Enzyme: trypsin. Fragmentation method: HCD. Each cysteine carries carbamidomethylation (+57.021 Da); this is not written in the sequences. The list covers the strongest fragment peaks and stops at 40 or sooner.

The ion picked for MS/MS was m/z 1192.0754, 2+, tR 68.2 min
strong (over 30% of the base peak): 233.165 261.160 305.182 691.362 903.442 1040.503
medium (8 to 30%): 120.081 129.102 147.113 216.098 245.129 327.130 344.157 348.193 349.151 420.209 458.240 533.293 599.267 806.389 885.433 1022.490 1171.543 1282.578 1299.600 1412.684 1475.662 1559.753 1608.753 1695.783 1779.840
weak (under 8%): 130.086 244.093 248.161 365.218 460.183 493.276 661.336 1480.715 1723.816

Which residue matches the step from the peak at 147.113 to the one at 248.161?
Between the peaks lies a gap of 101.048, matching threonine (T), for which the residue mass is 101.048.

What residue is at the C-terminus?
Residue: lysine (K).

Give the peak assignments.
  147.113 y1
  248.161 y2
  305.182 y3
  420.209 y4
  533.293 y5
  691.362 y7
  806.389 y8
  903.442 y9
  1040.503 y10
  1171.543 y11
  1299.600 y12
  1412.684 y13
  1559.753 y14
  1779.840 y16
  261.160 b2
  348.193 b3
  661.336 b6
  1480.715 b12
  129.102 y1-H2O
  130.086 y1-NH3
  885.433 y9-H2O
  1022.490 y10-H2O
  1282.578 y12-NH3
  458.240 b4-H2O
  233.165 a2
  216.098 int. SQ
  344.157 int. SQQ
  349.151 int. QGY
  599.267 int. PDGTID
  120.081 immonium F

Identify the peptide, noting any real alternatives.
LFSQQGYFLQMHPDGTIDGTK
Confidence in the match: very strong, 99%

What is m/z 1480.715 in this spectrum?
At m/z 1480.715 the ion is b12, which denotes the first 12 residues (LFSQQGYFLQMH), charge 1+.